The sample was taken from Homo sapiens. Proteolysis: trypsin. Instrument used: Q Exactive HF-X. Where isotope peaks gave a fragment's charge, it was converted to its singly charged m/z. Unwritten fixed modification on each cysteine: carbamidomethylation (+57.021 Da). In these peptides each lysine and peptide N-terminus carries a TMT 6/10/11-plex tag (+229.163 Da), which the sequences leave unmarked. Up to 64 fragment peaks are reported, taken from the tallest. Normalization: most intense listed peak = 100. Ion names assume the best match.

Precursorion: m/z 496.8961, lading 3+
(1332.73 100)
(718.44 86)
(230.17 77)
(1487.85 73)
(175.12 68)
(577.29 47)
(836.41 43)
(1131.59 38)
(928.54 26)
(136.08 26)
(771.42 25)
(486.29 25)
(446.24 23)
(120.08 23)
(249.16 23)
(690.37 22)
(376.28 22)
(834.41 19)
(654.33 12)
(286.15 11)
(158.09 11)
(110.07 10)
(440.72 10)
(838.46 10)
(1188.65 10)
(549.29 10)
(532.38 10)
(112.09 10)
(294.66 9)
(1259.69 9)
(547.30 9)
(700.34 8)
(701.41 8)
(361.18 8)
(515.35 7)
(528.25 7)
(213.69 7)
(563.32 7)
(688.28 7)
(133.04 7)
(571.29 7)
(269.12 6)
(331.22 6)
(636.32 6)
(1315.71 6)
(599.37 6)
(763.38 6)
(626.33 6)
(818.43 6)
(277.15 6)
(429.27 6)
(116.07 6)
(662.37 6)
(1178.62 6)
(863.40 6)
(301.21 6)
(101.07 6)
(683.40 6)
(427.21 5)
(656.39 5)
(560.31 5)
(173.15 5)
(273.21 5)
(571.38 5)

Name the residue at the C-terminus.
Arginine, i.e. R.

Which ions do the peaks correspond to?
110.07 H immonium
112.09 R-17 immonium
120.08 F immonium
133.04 C(cam) immonium
136.08 Y immonium
158.09 y1-17
175.12 y1
230.17 tag ion
427.21 y3
528.25 y4
549.29 b3-18
626.33 a4
636.32 b4-18
654.33 b4
688.28 y5

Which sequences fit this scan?
YSSSFCTHDR
Posterior probability: 0.99
Alternative assignments: nothing close

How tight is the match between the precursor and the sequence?
The calculated m/z equals 496.8961; accordingly, the error equals -0.1 ppm.

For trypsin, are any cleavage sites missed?
No site was missed.

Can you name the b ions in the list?
b4.